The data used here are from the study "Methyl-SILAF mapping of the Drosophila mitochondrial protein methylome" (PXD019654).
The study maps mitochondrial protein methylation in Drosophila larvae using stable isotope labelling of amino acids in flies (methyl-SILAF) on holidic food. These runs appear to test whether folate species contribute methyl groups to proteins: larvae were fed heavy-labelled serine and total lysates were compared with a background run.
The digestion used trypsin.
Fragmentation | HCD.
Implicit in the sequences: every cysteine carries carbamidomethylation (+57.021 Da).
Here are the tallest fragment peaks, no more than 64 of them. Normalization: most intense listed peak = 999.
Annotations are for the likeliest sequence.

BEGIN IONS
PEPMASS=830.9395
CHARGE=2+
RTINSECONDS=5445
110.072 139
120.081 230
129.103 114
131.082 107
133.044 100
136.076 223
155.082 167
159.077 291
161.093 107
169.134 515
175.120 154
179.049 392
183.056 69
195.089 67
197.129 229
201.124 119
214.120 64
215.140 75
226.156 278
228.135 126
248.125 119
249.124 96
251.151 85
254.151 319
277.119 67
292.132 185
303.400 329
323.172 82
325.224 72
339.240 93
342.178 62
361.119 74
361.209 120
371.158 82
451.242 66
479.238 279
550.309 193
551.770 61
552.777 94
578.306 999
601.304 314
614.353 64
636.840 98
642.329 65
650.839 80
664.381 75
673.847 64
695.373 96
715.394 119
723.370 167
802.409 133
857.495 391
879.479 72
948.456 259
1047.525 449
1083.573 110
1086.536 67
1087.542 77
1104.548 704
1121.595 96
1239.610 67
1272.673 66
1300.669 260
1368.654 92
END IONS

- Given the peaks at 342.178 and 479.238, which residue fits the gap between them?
  The gap is 137.060, which matches histidine (H), residue mass 137.059.

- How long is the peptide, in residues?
  Peptide length = 18 residues.

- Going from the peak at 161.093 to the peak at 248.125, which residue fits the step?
  The spacing of 87.032 matches serine (S), whose residue mass is 87.032.

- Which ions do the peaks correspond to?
  y2 (161.093); y3 (248.125); y4 (361.209); y7 (614.353); y12 (1083.573); b2 (214.120); b4 (342.178); b5 (479.238); b6 (578.306); b10 (948.456); b11 (1047.525); b12 (1104.548); b12²⁺ (552.777); b13²⁺ (601.304); b14 (1300.669); b14²⁺ (650.839); b12-H2O (1086.536); b14-NH3²⁺ (642.329); a5 (451.242); a6 (550.309); a14 (1272.673); int. VPG (254.151); int. PGTD (371.158); imm(H) (110.072); b12-H2O iso1 (1087.542)

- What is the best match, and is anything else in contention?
  1. VNAGHVPGTDVGPVISAA: almost certain, 99%

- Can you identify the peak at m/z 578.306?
  That peak, m/z 578.306, is b6: the first 6 residues (VNAGHV), charge 1+.

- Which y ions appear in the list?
  y2, y3, y4, y7 and y12.

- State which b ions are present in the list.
  b2, b4, b5, b6, b10, b11, b12, b13 and b14.

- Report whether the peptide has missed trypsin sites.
  None.